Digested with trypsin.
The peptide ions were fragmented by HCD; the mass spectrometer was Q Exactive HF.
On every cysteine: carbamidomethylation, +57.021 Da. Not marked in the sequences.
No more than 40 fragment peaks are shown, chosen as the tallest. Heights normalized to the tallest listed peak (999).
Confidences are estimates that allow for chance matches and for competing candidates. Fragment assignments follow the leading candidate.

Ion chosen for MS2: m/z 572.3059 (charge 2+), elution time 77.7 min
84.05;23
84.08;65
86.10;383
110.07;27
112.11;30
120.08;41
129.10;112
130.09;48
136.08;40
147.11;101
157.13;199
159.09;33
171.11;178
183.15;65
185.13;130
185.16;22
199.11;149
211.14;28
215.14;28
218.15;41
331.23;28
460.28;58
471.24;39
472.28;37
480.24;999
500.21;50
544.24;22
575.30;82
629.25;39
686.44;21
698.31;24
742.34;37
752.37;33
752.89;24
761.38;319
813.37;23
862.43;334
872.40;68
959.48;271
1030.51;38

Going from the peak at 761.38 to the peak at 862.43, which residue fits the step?
Subtraction gives 101.05, which matches the residue mass of threonine (T) (101.05).

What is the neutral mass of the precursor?
In daltons, 1142.597, from (m/z − 1.00728) × 2.

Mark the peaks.
84.05  E-H2O immonium
84.08  K-NH3 immonium
86.10  L/I immonium
129.10  y1-H2O
130.09  y1-NH3
147.11  y1
157.13  a2
159.09  W immonium
171.11  int. PT-CO
185.13  b2
199.11  int. PT
218.15  y2
331.23  y3
460.28  y4
471.24  y8-H2O(2+)
480.24  y8(2+)
500.21  int. PTWD
575.30  y5
629.25  int. PTWDE
742.34  int. PTWDEL
761.38  y6
813.37  b7
862.43  y7
959.48  y8
1030.51  y9

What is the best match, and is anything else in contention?
1. LAPTWDELAK | 99%

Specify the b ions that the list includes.
b2 and b7.

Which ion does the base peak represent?
m/z 480.24 is due to y8(2+), that is, the last 8 residues (PTWDELAK), charge 2+.